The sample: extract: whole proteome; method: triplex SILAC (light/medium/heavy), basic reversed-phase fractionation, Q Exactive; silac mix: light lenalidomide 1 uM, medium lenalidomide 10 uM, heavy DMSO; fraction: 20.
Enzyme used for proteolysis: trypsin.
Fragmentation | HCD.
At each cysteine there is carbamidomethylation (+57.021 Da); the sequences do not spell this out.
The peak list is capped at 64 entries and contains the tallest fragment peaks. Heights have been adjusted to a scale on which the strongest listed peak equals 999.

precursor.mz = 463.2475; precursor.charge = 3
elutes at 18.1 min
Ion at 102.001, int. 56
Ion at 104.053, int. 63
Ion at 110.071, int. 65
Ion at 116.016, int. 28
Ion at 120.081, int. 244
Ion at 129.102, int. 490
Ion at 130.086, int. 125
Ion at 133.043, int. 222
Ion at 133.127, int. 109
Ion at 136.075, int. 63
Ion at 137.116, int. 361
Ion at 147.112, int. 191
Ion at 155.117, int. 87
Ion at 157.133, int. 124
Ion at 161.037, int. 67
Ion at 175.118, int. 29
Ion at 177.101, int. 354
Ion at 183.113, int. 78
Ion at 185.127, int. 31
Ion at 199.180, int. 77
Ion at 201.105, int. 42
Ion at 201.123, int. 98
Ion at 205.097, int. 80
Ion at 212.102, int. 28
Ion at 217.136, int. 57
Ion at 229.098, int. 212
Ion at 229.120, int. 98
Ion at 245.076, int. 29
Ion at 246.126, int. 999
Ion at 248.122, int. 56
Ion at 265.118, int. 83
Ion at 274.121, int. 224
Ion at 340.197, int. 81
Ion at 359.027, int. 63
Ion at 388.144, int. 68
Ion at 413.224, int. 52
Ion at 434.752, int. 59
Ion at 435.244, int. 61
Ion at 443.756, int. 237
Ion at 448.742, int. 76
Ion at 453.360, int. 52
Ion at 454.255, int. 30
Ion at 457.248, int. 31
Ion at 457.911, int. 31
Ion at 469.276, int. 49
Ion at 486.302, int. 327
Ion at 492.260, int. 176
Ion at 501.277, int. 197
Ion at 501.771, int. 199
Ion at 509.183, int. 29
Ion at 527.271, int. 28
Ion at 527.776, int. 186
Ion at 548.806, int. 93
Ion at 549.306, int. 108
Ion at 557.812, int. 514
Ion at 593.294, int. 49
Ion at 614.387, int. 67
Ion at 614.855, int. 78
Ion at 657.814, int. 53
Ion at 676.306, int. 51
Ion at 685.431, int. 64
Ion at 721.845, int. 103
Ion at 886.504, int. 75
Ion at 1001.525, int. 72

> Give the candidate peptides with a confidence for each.
CLLDSNAKPNKK
Confidence: firm
Not ruled out: none close

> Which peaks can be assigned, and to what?
129.102 [y1-H2O], 130.086 [y1-NH3], 133.043 [a1], 147.112 [y1], 212.102 [PN internal], 246.126 [a2], 274.121 [b2], 340.197 [KPN internal], 388.144 [DSNA internal], 434.752 [y8-H2O^2], 435.244 [y8-NH3^2], 443.756 [y8^2], 457.248 [prec-H2O^3], 469.276 [y4-NH3], 486.302 [y4], 492.260 [y9-H2O^2], 548.806 [y10-H2O^2], 549.306 [y10-H2O^2 iso1], 557.812 [y10^2], 685.431 [y6], 886.504 [y8], 1001.525 [y9]

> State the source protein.
Ankyrin repeat domain-containing protein 27 (ANKRD27, Q96NW4), residues 795 to 806.